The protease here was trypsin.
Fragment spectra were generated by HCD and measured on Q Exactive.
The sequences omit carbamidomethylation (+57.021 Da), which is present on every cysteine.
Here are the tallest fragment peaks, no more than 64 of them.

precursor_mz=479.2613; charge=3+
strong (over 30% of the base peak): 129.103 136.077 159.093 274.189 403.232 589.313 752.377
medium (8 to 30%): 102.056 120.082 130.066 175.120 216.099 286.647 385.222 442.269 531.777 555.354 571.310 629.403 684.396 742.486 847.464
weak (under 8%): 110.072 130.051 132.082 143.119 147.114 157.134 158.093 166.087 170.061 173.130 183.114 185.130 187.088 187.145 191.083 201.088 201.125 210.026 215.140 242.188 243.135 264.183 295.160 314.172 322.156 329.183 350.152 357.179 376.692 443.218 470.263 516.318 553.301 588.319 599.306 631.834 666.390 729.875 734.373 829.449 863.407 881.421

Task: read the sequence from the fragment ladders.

Precursor m/z 479.2613, charge 3+, neutral mass 1434.762 Da.

The y ions, taken from the C-terminus, build up from water plus a proton (19.018):
y1 175.120: +156.102 = R
y2 274.189: +99.069 = V
y3 403.232: +129.043 = E
y4 589.313: +186.081 = W
y5 752.377: +163.064 = Y
y6 881.421: +129.044 = E
Mass difference, last y ion to MH+: 554.35 = a gap, left open

b ladder, read from the N-terminal end, beginning with a proton (1.007):
b2 242.188: +241.181 = a gap that could be K + L/I
b4 442.269: +200.081 = a gap that could be A + E
b5 555.354: +113.085 = L/I
b6 684.396: +129.042 = E
b7 847.464: +163.068 = Y

What the steps support is [241.181 Da][200.081 Da]LEYWEVR; they leave the rest open. I and L are not distinguished.

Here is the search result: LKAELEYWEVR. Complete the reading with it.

241.181 = LK (calculated 241.179)
200.081 = AE (calculated 200.080)
The whole peptide comes to 1434.751 Da, against 1434.762 measured.

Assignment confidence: almost certain, 98%
Labelled peaks: y1 +R (175.120), y2 +V (274.189), y3 +E (403.232), y4 +W (589.313), y4(2+) (295.160), y5 +Y (752.377), y5(2+) (376.692), y6 +E (881.421), b2 +LK (242.188), b4 +AE (442.269), b5 +L (555.354), b6 +E (684.396), b7 +Y (847.464), y1-17 (158.093), y3-18 (385.222), y4-17(2+) (286.647), y5-18 (734.373), y6-18 (863.407), b6-18 (666.390), b7-18 (829.449), int AE (201.088), int EL-28 (215.140), int EL (243.135), int AEL (314.172), int YW-28 (322.156), int KAE (329.183), int YW (350.152), int AELE (443.218), Imm-E (102.056), Imm-Y (136.077), Imm-W (159.093)